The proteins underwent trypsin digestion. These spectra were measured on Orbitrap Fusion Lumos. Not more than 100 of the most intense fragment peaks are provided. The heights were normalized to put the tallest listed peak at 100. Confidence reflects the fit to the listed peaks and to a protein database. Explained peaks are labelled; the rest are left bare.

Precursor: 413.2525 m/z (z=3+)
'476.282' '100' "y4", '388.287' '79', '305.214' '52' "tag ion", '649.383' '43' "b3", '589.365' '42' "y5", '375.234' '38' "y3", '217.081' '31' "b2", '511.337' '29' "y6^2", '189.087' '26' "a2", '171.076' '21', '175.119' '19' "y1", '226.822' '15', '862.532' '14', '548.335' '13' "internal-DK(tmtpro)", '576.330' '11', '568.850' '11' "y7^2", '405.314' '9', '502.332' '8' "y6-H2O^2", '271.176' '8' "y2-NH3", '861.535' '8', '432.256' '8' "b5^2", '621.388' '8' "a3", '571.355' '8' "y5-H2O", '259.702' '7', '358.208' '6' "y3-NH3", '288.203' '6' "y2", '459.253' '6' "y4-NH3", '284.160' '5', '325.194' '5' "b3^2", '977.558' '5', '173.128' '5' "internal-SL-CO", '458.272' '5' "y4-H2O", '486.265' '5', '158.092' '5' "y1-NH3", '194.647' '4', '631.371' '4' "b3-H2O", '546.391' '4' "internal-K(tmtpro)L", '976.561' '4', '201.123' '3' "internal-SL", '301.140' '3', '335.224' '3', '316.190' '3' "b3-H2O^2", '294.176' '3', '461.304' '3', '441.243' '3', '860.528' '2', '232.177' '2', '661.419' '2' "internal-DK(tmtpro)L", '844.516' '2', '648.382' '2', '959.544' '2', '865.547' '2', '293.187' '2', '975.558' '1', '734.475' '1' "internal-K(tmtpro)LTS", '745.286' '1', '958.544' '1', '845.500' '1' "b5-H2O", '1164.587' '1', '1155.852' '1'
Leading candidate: TDK(tmtpro)LTSLR
Conf.: 99%
Mods: a TMTpro tag on K3
Elemental formula: C47[13C]7H97N13[15N]2O17
Theoretical neutral mass: 1236.7362 Da
Error: -0.5 ppm
Share of listed intensity explained: 70%
Bond coverage: 7 of 7
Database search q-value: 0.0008
Measured neutral mass: 1236.736 Da
Order taken from the database: none